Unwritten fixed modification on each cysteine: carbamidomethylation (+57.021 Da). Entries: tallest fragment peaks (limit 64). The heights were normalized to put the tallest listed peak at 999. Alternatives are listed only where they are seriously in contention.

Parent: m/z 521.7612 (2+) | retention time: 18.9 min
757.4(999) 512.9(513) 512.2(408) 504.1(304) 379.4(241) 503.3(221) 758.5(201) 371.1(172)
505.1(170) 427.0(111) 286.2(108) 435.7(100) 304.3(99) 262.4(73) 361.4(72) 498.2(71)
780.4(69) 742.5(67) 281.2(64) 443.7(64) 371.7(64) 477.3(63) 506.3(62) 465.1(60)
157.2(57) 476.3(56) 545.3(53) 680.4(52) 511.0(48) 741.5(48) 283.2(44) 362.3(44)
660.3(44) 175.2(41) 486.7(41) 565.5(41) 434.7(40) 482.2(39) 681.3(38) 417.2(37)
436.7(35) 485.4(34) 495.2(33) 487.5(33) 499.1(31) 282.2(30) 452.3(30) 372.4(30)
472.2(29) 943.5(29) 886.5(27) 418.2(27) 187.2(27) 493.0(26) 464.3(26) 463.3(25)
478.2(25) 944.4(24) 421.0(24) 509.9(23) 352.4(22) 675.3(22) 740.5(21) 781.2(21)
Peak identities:
* 175.2 = y1 +R
* 304.3 = y2 +E
* 417.2 = y3 +I
* 545.3 = y4 +Q
* 660.3 = y5 +D
* 757.4 = y6 +P
* 379.4 = y6^2+
* 886.5 = y7 +E
* 943.5 = y8 +G
* 286.2 = b3 +VGE
* 498.2 = b5 +PD
* 740.5 = y6-NH3
* 512.9 = p-H2O^2+
* 499.1 = b5 iso1
* 758.5 = y6 iso1
Peptide call: VGEPDQIER, 99%
PTMs: none
Theoretical neutral mass: 1041.5091 Da
Neutral mass: 1041.508 Da

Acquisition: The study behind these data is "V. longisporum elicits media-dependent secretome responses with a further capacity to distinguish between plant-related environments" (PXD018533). Sample: Verticillium longisporum. The study compares the secreted proteins (exoproteome) of the vascular plant pathogen Verticillium longisporum grown in different media, including non-plant media, pectin-rich simulated xylem medium and xylem sap extracted from Brassica napus. Pre-grown mycelium was shifted into each medium for four days, and supernatant proteins were analysed by gel-based label-free LC-MS/MS. Recorded for this sample: strain: Vl43; material: culture supernatant (exoproteome); medium: simulated xylem medium; time: 4 days in test medium after 4 days pre-culture. The digesting enzyme was trypsin. Fragment spectra were generated by CID and measured on LTQ Orbitrap Velos. Low-resolution MS/MS; allow 0.5 m/z on fragment masses.